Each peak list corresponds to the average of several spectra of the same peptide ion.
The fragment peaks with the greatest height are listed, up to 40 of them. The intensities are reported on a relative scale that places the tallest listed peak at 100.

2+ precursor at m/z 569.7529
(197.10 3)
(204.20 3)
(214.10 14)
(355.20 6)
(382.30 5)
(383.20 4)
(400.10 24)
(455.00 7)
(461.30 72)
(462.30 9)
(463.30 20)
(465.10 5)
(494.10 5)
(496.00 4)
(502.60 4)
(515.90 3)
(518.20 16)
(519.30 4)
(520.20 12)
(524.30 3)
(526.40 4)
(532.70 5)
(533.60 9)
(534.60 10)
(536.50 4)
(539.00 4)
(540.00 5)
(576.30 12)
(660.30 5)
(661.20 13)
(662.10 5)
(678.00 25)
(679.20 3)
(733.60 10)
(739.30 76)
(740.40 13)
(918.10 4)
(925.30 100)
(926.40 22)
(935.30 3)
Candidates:
1) VNWYDPC[Carbamidomethyl]GK [0.99]
Chemical formula: C51H71N13O15S; Monoisotopic mass: 1137.4913 Da; Explained intensity: 74%; Protein match: Uncharacterized protein C12C2.04 (SPBC12C2.04, Q09745); Species: Schizosaccharomyces pombe; Residues the ladder does not order: P6-C7, G8-K9
Fragment matches:
ion	m/z
b2-NH3	197.10
y2	204.20
b2	214.10
b3-H2O	382.30
b3	400.10
y4	461.30
y4+i	462.30
y7(2+)	463.30
y8(2+)	520.20
y5	576.30
b5-H2O	660.30
b5-NH3	661.20
b5-NH3+i	662.10
y6	739.30
y6+i	740.40
y7	925.30
y7+i	926.40
b7	935.30

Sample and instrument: Sample from Schizosaccharomyces pombe. Fragmentation technique: CID. MS2 resolution: low (0.5 m/z tolerance).